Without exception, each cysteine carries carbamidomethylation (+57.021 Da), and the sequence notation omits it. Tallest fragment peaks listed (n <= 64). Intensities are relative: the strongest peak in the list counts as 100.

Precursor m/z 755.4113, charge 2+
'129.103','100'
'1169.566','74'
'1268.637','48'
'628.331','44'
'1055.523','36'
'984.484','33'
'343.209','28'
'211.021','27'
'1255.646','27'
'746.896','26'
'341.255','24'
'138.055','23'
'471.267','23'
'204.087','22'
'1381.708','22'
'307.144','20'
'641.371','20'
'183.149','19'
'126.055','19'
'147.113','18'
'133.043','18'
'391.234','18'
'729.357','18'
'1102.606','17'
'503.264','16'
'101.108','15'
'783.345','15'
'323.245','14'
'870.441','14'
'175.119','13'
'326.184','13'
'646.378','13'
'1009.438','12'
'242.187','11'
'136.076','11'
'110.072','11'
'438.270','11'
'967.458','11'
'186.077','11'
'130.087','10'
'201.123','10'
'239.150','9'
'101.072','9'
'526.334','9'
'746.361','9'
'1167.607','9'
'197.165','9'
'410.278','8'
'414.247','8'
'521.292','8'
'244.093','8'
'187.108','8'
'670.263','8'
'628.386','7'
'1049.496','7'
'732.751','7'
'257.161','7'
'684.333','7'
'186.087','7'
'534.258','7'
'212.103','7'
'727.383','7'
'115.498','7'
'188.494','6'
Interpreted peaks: 175.119: y1 +R, 343.209: y3 +PA, 414.247: y4 +A, 471.267: y5 +G, 641.371: y7 +GL, 870.441: y9 +DN, 984.484: y10 +N, 1055.523: y11 +A, 1169.566: y12 +N, 1268.637: y13 +V, 1381.708: y14 +L, 242.187: b2 +KL, 341.255: b3 +V, 526.334: b5 +NA, 1167.607: b12, 326.184: y3-NH3, 967.458: y10-NH3, 323.245: b3-H2O, 438.270: b4-NH3, 101.108: a1, 746.896: precursor-NH3++, 186.087: internal NA
Interpretation: KLVNANDNGLGAPAR
How sure: confident
Mods: none
Calculated monoisotopic mass: 1508.8059 Da
Explained intensity: 42%
Cleavages seen: 11 of 14
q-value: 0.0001
Protein: Acidic mammalian chitinase-like (LOC116307680, A0A6P8J1N3)
Location: 270-284
Cleavage: one end was not made by the enzyme
Order not shown by the fragments: D7-N8, G9-L10, P13-A14

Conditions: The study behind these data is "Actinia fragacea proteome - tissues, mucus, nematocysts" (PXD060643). Species sampled: Actinia fragacea. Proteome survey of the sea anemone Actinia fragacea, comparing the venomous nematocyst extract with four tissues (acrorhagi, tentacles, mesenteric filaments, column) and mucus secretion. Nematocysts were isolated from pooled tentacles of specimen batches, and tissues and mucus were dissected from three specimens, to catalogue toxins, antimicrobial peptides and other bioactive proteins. Sample conditions: extract: SDT buffer protein extract, trypsin digest. The protein sample was treated with trypsin for digestion. Instrument and fragmentation method: Q Exactive HF, HCD.